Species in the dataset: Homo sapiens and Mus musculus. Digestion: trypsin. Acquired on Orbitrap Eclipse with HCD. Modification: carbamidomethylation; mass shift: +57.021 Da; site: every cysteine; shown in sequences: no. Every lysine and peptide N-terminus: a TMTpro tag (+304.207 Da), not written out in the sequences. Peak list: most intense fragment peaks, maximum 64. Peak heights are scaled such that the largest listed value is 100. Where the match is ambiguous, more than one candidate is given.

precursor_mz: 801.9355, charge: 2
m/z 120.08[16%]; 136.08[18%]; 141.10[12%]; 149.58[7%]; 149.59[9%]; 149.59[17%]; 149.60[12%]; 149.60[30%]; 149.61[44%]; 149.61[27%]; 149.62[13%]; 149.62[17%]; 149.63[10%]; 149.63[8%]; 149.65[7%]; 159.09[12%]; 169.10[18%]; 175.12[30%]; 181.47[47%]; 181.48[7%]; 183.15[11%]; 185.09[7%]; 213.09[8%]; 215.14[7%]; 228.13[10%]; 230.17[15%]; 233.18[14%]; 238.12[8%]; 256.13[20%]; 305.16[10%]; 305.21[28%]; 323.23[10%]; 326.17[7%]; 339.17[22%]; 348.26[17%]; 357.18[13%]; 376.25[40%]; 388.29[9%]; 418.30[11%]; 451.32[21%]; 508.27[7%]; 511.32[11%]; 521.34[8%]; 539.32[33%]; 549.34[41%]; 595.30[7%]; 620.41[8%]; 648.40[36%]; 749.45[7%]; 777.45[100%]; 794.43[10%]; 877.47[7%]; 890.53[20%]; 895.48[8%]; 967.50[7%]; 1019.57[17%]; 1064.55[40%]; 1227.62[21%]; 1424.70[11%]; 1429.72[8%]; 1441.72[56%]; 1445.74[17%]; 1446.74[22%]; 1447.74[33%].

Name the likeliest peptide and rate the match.
#1 AYPSATISWFR (prob. 0.99)

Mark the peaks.
y1 = 175.12 | y3 = 508.27 | y4 = 595.30 | y8 = 967.50 | y9 = 1064.55 | y10 = 1227.62 | b1 = 376.25 | b2 = 539.32 | b5 = 794.43 | b6 = 895.48 | y2-NH3 = 305.16 | b6-H2O = 877.47 | a1 = 348.26 | a2 = 511.32 | int(PSA-H2O) = 238.12 | int(PSA) = 256.13 | int(PSAT) = 357.18 | immonium F = 120.08 | immonium Y = 136.08 | immonium W = 159.09 | tag ion = 305.21